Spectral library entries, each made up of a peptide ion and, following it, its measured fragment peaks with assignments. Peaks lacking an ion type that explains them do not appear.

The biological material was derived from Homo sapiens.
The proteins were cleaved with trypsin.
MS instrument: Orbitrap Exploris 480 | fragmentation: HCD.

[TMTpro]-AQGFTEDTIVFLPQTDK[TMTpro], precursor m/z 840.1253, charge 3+
120.081 444 immonium F
217.081 54 internal-DT
226.118 152 internal-PQ
231.097 55 internal-TE
305.214 158 whole tag
328.113 89 internal-TED-H2O
346.124 100 internal-TED
376.251 136 b1
446.756 208 y5 2+
451.319 442 y1
504.309 117 b2
561.330 113 b3
566.345 163 y2
667.393 352 y3
708.398 420 b4
795.454 70 y4
809.444 274 b5
874.494 63 y5-H2O
892.504 999 y5
938.486 141 b6
1005.588 109 y6
1053.513 159 b7
1136.552 422 b8-H2O
1152.659 54 y7
1154.562 309 b8
1249.635 53 b9-H2O
1267.648 138 b9
1366.717 112 b10
Confidence: very high

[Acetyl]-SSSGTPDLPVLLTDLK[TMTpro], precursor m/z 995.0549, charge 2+
159.076 140 internal-GT
169.133 216 internal-PV-CO
185.091 81 internal-PD-CO
197.128 298 internal-PV
199.071 170 b2-H2O
213.086 700 internal-PD
246.108 106 internal-SGT
286.103 286 b3-H2O
304.113 92 b3
305.214 84 whole tag
310.212 401 internal-LPV
314.134 70 internal-TPD
326.170 451 internal-PDL
333.140 116 a4
343.124 587 b4-H2O
361.134 227 b4
423.223 74 internal-PDLP
423.295 129 internal-LPVL
434.187 102 a5
444.171 110 b5-H2O
451.319 784 y1
462.182 382 b5
522.291 155 internal-PDLPV
564.402 710 y2
635.374 105 internal-PDLPVL
639.369 102 internal-PVLLTD
656.251 231 b7-H2O
679.429 503 y3
769.333 150 b8-H2O
780.476 999 y4
787.345 60 b8
893.560 653 y5
1006.644 441 y6
1105.713 82 y7
1184.755 56 y8-H2O
1202.765 751 y8
1203.768 959 y8 iso1
1527.928 127 y11
Confidence: very high

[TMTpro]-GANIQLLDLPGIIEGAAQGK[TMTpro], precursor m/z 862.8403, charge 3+
268.165 266 internal-LPG
305.214 472 whole tag
342.202 164 internal-LLD
451.318 999 y1
508.341 572 y2
539.313 191 y8 2+
547.314 534 b3
636.400 302 y3
660.398 388 b4
707.439 168 y4
788.457 732 b5
835.493 362 y6
901.543 241 b6
964.535 173 y7
1014.626 197 b7
1077.620 180 y8
1129.649 539 b8
1242.737 256 b9
1344.778 199 y11
Confidence: very high

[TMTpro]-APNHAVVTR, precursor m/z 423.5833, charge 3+
110.071 999 immonium H
112.087 28 immonium R-NH3
143.118 23 internal-AV-CO
158.092 65 y1-NH3
171.112 37 internal-AV
171.149 18 internal-VV-CO
175.118 219 y1
181.108 30 internal-HA-CO
199.143 17 internal-VV
201.123 14 internal-VT
209.103 40 internal-HA
212.102 27 internal-PN
259.139 110 y2-NH3
270.181 19 internal-AVV
276.166 51 y2
305.214 98 whole tag
308.171 15 internal-HAV
341.702 37 y6 2+
348.256 55 a1
354.192 90 b4-NH3 2+
358.208 29 y3-NH3
362.706 56 b4 2+
375.232 73 y3
376.251 316 b1
398.224 15 b5 2+
438.737 27 y8-NH3 2+
474.302 255 y4
545.339 323 y5
559.351 59 a3
587.346 353 b3
682.398 50 y6
796.439 30 y7
876.466 44 y8-NH3
893.492 66 y8
Confidence: very high